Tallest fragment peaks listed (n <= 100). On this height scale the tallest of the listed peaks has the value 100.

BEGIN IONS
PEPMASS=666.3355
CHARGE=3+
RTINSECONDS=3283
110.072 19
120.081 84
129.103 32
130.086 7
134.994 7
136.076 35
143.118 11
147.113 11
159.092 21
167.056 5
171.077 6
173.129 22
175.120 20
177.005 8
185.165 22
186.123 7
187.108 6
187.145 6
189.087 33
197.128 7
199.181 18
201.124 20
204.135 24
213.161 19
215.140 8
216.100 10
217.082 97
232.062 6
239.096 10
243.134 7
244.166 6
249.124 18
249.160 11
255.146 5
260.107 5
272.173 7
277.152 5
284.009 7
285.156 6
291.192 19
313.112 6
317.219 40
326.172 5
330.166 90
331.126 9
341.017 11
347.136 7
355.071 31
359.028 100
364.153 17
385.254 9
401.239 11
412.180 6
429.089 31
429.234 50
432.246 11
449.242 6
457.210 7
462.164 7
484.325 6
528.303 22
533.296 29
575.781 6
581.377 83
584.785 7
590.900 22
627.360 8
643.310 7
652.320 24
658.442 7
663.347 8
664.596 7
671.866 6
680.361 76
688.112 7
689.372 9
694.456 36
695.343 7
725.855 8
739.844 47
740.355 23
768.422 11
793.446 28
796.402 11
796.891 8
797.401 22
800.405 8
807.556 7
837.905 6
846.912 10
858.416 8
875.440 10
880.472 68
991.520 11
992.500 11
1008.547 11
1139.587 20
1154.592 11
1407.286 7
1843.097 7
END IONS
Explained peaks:
- y1, 147.113
- y2, 204.135
- y3, 317.219
- y4, 432.246
- y5, 533.296
- y6, 680.361
- y7, 793.446
- y8, 880.472
- y9, 1008.547
- y10, 1139.587
- b2, 217.082
- b3, 330.166
- b4, 429.234
- b5, 528.303
- b8, 858.416
- y1-18, 129.103
- y1-17, 130.086
- y2-18, 186.123
- y2-17, 187.108
- y9-17, 991.520
- a2, 189.087
- a4, 401.239
- int. DSQ-18, 313.112
- int. DSQ, 331.126
- int. SQM, 347.136
- int. FTD, 364.153
- int. SIFT, 449.242
- int. DSQM, 462.164
- imm(F), 120.081
Putative peptide: SELVVDSQMQSIFTDIGK [0.99]
PTMs: none; Calculated mass: 1995.9823 Da; From protein: Nuclear pore complex protein Nup160 (NUP160, Q12769); Species: Homo sapiens

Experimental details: This one is from Homo sapiens. The peptides result from digestion with trypsin. Fragmentation used: HCD.